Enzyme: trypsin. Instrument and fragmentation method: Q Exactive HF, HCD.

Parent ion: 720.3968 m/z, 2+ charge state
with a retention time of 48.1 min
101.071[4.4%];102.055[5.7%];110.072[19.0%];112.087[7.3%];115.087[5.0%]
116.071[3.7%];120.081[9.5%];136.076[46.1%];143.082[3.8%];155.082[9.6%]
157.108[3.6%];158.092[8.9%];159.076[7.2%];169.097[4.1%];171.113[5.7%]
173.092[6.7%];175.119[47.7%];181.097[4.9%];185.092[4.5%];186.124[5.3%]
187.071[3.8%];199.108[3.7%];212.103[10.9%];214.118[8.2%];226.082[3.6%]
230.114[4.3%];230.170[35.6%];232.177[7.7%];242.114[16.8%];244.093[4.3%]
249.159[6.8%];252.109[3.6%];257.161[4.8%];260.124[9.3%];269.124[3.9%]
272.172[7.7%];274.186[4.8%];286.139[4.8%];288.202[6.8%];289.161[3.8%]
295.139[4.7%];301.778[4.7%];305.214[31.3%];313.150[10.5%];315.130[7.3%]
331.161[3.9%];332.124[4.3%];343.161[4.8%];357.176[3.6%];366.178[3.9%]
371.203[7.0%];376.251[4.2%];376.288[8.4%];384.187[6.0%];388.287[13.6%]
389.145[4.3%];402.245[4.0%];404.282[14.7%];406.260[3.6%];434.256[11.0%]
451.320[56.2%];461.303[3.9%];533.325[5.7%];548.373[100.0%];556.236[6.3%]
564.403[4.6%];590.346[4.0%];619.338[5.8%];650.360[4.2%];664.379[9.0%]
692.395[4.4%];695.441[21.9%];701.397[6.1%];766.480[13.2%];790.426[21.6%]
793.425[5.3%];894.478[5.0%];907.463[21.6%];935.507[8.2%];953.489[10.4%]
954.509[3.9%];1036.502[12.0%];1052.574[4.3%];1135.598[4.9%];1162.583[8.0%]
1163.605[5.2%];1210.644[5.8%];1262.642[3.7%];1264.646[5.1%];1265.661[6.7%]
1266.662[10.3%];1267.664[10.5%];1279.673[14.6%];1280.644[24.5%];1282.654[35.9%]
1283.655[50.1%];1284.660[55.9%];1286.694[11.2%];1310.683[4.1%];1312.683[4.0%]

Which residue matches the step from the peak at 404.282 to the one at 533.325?
They sit 129.043 apart, and that matches glutamate (E) (residue mass 129.043).

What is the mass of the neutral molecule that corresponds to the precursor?
M = (m/z − 1.00728) × 2 = 1438.779 Da.

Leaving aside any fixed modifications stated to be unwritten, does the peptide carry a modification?
Yes. What should be reported: a TMTpro tag on the N-terminus.

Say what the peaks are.
102.055 is immonium E; 112.087 is immonium R-NH3; 136.076 is immonium Y; 157.108 is y(1)-H2O; 158.092 is y(1)-NH3; 175.119 is y(1); 257.161 is y(2)-NH3; 274.186 is y(2); 305.214 is intact tag; 371.203 is y(3)-NH3; 376.288 is a(1); 404.282 is b(1); 533.325 is b(2); 590.346 is b(3); 650.360 is y(5); 790.426 is b(5); 907.463 is y(8); 953.489 is b(6); 1036.502 is y(9); 1265.661 is b(9); 1266.662 is b(9) iso1; 1267.664 is b(9) iso2

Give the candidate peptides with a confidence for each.
(+304.21)-VEGEAYVNVR - 99%

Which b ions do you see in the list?
b1, b2, b3, b5, b6 and b9.

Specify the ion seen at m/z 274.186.
Identity of m/z 274.186: y(2) - the last 2 residues (VR), charge 1+.

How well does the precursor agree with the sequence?
Calc. m/z 720.3943, error +3.4 ppm.

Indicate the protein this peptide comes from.
Aha1 domain-containing protein (MEC18.18, Q9LHL7), residues 66 to 75; number of other genes with the same peptide: 2.